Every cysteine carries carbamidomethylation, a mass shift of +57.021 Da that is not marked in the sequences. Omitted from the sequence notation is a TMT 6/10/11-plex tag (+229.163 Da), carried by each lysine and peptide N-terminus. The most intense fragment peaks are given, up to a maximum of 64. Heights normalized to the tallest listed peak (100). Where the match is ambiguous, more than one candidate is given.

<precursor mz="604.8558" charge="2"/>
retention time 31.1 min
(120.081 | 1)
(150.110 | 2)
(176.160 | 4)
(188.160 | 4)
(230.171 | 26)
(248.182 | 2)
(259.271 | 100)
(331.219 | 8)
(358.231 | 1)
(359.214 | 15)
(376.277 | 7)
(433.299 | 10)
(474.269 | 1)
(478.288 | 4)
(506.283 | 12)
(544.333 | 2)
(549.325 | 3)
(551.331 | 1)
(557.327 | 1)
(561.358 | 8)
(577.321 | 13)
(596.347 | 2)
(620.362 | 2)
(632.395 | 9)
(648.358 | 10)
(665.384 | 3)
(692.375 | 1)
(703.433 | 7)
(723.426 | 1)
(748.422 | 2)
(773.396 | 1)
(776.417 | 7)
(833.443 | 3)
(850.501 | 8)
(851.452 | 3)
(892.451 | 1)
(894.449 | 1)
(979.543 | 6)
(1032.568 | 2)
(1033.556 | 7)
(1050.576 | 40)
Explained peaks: 376.277 -> y1, 433.299 -> y2, 561.358 -> y3, 632.395 -> y4, 703.433 -> y5, 850.501 -> y6, 359.214 -> b1, 506.283 -> b2, 577.321 -> b3, 648.358 -> b4, 776.417 -> b5, 833.443 -> b6, 544.333 -> y3-NH3, 331.219 -> a1, 478.288 -> a2, 549.325 -> a3, 620.362 -> a4, 748.422 -> a5, 596.347 -> prec-NH3++, 120.081 -> immonium F, 230.171 -> cleaved tag
Peptide call: EFAAQGK
Chance of being right: 90%
PTMs: only the fixed ones; Formula: C49[13C]8H91N11[15N]2O15; Error: +0.3 ppm; Intensity explained: 46%; Order not fixed by the main ion series: none

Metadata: The sample was taken from Bacillus subtilis PY79. The study asks how metabolic differentiation during sporulation, which depends on the mdfA (yjbA) gene, affects the proteome of mature Bacillus subtilis spores. Wild-type and mdfA deletion spores were labelled with two TMT10plex tags (129C and 130N), combined, and split into eight high-pH reversed-phase fractions. Spores lysed in 8 M urea, reduced with TCEP, alkylated with chloroacetamide, digested with LysC and trypsin, C18 desalted, TMT10plex labelled, high-pH reversed-phase fractionated into 8 fractions; nano-UPLC C18 with Orbitrap Fusion Lumos HCD data-dependent acquisition. Conditions of this sample: strain: PY79; material: mature spores; extract: high pH reversed-phase peptide fraction; fraction: 4. Peptides were produced with trypsin as the protease.